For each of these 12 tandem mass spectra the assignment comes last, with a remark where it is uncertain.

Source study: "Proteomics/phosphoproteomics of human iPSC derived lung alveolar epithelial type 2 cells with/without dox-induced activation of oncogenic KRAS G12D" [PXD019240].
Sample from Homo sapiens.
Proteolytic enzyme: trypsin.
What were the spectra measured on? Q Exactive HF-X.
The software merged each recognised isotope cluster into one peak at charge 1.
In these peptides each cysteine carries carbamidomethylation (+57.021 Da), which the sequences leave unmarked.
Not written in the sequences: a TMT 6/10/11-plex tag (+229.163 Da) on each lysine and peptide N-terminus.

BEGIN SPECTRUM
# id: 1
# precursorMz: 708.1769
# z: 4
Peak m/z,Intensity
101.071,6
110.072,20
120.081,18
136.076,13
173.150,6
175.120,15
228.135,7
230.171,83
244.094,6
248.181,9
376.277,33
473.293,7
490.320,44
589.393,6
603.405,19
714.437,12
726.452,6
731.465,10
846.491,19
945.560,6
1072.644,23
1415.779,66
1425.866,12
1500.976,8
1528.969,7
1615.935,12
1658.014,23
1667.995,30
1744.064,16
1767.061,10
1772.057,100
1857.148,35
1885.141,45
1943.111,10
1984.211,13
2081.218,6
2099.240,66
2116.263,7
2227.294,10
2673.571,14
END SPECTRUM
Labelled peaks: 376.277 y1, 490.320 y2, 603.405 y3, 731.465 y4, 846.491 y5, 945.560 y6, 1072.644 b5, 1528.969 b7, 1658.014 b8, 1772.057 b9, 1885.141 b10, 1984.211 b11, 2099.240 b12, 2227.294 b13, 473.293 y2-NH3, 714.437 y4-NH3, 2081.218 b12-H2O, 1500.976 a7, 1744.064 a9, 1857.148 a10, 228.135 internal-NL, 244.094 internal-EN, 101.071 Imm-Q, 230.171 tag ion
Rank 1: QKLEDKVENLVDQLNK, probability 99%

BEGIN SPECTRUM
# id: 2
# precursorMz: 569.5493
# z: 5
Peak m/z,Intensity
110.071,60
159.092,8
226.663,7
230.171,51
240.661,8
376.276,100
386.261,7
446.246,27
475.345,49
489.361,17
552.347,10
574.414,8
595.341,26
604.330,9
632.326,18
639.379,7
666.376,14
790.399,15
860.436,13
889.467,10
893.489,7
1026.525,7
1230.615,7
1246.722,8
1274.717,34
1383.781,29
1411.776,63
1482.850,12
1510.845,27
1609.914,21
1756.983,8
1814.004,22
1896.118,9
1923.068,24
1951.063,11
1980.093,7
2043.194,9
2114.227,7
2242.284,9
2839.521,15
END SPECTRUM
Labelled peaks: 376.276 y1, 489.361 y2, 240.661 b2++, 595.341 b3, 666.376 b4, 1896.118 b11, 2043.194 b12, 2114.227 b13, 2242.284 b14, 110.071 Imm-H, 230.171 tag ion
Rank 1: LHDALDAKSKEFAQIIK, probability 99%

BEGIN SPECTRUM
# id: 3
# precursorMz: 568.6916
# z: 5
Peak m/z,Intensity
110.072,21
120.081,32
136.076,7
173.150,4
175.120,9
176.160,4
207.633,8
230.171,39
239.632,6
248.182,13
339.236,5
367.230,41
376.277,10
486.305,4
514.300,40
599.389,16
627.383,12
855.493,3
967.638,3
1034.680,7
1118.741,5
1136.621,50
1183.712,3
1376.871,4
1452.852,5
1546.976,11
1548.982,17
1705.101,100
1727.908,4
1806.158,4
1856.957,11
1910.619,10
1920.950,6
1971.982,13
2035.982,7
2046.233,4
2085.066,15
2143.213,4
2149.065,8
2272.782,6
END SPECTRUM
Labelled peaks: 175.120 y1, 239.632 y3++, 367.230 b1, 514.300 b2, 627.383 b3, 855.493 b5, 207.633 y3-CH4SO++, 1920.950 y13-CH4SO, 2035.982 y14-CH4SO, 2149.065 y15-CH4SO, 339.236 a1, 486.305 a2, 599.389 a3, 110.072 Imm-H, 120.081 Imm-F, 230.171 tag ion
Rank 1: HFILDECDKM(+15.99)LEQLDM(+15.99)RR, probability 90%

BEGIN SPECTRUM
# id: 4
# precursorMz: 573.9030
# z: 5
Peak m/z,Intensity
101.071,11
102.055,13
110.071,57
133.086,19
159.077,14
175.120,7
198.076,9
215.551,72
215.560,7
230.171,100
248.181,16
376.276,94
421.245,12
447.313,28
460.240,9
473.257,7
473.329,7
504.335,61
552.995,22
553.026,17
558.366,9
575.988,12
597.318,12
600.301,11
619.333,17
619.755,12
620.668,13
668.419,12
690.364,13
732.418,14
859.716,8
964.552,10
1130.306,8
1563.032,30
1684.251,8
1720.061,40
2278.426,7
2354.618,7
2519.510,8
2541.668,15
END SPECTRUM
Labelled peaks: 376.276 y1, 447.313 y2, 504.335 y3, 619.333 b3, 732.418 b4, 600.301 b9++, 668.419 b4-CH4SO, 102.055 Imm-E, 110.071 Imm-H, 230.171 tag ion
Rank 1: LM(+15.99)ELHGEGSSSGKATGDETGAK, probability 90%

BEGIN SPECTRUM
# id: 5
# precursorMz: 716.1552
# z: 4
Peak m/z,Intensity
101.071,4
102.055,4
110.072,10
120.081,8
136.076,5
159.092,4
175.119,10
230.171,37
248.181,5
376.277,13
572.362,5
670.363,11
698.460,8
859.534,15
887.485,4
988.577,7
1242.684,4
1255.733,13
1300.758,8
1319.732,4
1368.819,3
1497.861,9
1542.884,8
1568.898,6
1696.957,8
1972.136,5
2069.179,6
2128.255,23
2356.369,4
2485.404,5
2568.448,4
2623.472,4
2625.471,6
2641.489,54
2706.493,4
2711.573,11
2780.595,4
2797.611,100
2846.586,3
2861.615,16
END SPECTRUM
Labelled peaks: 175.119 y1, 859.534 y6, 988.577 y7, 1300.758 y10, 1542.884 y12, 2128.255 y15, 2356.369 y17, 2485.404 y18, 1319.732 b7, 670.363 b4-CH4SO, 1255.733 b7-CH4SO, 1368.819 b8-CH4SO, 1497.861 b9-CH4SO, 1568.898 b10-CH4SO, 1696.957 b11-CH4SO, 2861.615 parent, 101.071 Imm-Q, 102.055 Imm-E, 230.171 tag ion
Rank 1: M(+15.99)EIDLKDLEAQIEAANKAR, probability 90%

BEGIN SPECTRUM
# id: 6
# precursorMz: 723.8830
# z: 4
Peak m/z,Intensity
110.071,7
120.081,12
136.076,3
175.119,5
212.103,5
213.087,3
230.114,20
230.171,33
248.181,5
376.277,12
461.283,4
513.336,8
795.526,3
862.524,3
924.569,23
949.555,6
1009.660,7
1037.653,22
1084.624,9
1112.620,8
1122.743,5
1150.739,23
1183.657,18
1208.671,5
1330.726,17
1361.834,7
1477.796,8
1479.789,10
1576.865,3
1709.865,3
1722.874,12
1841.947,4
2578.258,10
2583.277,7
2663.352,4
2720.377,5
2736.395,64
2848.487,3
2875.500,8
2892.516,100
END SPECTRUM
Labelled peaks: 376.277 y1, 513.336 y2, 1709.865 y11, 862.524 b4, 949.555 b5, 1112.620 b6, 1183.657 b7, 1330.726 b8, 1477.796 b9, 1576.865 b10, 1084.624 a6, 2892.516 parent, 110.071 Imm-H, 120.081 Imm-F, 136.076 Imm-Y, 230.171 tag ion
Rank 1: GKMSSYAFFVQTCREEHK, probability 90%; or GKM(+15.99)SAYAFFVQTCREEHK, probability 5%

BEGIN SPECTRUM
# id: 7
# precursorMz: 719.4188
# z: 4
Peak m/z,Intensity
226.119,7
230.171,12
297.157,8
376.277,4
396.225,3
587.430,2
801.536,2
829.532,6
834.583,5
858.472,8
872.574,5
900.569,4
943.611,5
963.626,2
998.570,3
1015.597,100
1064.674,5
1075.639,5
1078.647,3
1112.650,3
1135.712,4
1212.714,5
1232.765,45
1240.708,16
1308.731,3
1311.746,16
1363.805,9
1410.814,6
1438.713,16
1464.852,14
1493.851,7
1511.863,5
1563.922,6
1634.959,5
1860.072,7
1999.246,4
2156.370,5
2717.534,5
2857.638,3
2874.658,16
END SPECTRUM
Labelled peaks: 376.277 y1, 834.583 y3, 963.626 y4, 1064.674 y5, 1135.712 y6, 1232.765 y7, 1363.805 y8, 1464.852 y9, 1563.922 y10, 1634.959 y11, 1860.072 y13, 587.430 b1, 829.532 b3, 900.569 b4, 1015.597 b5, 1112.650 b6, 1240.708 b7, 1311.746 b8, 1410.814 b9, 1511.863 b10, 998.570 b5-NH3, 1493.851 b10-H2O, 801.536 a3, 872.574 a4, 1212.714 a7, 2874.658 parent, 226.119 internal-PQ, 297.157 internal-PQA, 396.225 internal-PQAV, 230.171 tag ion
Rank 1: KQNADPQAVTMPATETKK, probability 99%

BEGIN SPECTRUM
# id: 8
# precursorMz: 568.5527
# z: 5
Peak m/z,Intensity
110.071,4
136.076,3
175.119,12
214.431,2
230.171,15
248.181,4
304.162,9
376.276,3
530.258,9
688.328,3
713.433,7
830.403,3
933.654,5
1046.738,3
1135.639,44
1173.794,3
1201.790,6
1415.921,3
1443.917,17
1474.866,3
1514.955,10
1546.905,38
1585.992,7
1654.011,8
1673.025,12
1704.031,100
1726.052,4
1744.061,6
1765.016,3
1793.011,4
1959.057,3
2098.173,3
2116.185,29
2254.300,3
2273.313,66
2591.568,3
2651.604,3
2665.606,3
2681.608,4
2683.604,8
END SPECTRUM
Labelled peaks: 376.276 y1, 933.654 y4, 1046.738 y5, 1793.011 b13, 1765.016 a13, 110.071 Imm-H, 230.171 tag ion
Rank 1: AVSREDSVKPGAHLTVKK, probability 60%

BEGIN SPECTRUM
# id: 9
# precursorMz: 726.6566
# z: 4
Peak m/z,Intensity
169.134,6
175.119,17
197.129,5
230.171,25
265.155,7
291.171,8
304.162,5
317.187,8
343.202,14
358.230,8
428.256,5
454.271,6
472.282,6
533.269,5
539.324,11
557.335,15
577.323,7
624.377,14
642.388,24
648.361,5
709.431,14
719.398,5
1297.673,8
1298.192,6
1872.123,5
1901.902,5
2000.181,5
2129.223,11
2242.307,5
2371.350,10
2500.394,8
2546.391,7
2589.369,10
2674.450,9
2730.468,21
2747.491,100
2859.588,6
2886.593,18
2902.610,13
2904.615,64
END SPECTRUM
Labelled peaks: 175.119 y1, 533.269 y4, 2546.391 y17, 358.230 b1, 1872.123 b10, 2000.181 b11, 2129.223 b12, 2242.307 b13, 2371.350 b14, 2500.394 b15, 230.171 tag ion
Rank 1: QIEEQTKKAQQELEEQTR, probability 90%

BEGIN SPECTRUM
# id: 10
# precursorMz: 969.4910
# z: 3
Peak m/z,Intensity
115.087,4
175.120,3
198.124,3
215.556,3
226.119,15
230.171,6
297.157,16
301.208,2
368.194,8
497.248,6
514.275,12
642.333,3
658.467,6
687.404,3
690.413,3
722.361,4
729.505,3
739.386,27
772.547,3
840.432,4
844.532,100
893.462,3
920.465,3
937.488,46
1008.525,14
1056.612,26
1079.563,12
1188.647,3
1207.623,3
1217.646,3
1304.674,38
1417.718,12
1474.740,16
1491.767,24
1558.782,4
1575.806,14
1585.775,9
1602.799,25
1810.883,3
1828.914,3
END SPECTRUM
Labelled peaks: 175.120 y1, 514.275 y4, 642.333 y6, 739.386 y7, 840.432 y8, 937.488 y9, 1008.525 y10, 1079.563 y11, 1207.623 y12, 1304.674 y13, 301.208 b1, 658.467 b2, 729.505 b3, 844.532 b4, 1056.612 b6, 1417.718 b9, 1474.740 b10, 1602.799 b11, 497.248 y4-NH3, 722.361 y7-NH3, 920.465 y9-NH3, 1585.775 b11-NH3, 1810.883 b13-NH3, 198.124 internal-QP-CO, 226.119 internal-QP, 297.157 internal-PQA, 368.194 internal-PQAA, 230.171 tag ion
Rank 1: AKADPDCSNGQPQAAPTPGAPQNR, probability 99%

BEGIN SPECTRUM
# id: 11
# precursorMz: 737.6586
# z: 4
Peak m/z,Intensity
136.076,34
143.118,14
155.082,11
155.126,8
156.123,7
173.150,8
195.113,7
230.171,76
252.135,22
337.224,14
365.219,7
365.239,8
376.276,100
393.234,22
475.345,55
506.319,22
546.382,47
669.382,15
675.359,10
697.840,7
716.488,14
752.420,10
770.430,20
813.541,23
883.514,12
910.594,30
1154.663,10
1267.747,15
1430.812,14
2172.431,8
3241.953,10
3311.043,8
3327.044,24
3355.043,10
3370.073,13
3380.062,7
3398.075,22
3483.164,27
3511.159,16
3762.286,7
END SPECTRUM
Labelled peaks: 675.359 y6, 393.234 b1, 1154.663 b6, 1267.747 b7, 1430.812 b8, 365.239 a1, 136.076 Imm-Y, 230.171 tag ion
Rank 1: YGKSPYLYPLYGLGELPQGFAR, probability 60%

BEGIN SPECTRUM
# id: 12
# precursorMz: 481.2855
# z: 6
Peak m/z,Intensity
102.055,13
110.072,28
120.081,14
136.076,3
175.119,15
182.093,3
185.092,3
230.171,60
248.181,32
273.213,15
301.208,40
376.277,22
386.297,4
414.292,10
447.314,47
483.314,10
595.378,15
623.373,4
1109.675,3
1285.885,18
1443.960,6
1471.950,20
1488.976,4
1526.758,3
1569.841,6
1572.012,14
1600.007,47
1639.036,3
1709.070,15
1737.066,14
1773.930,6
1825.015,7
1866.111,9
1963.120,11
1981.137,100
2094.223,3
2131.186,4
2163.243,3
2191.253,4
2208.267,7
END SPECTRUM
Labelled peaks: 376.277 y1, 447.314 y2, 1285.885 b5, 1471.950 b7, 1600.007 b8, 1737.066 b9, 1866.111 b10, 1981.137 b11, 2094.223 b12, 2208.267 b13, 1963.120 b11-H2O, 2191.253 b13-NH3, 1443.960 a7, 1572.012 a8, 1709.070 a9, 102.055 Imm-E, 110.072 Imm-H, 230.171 tag ion
Rank 1: KIIKDGEQHEDLNEVAK, probability 99%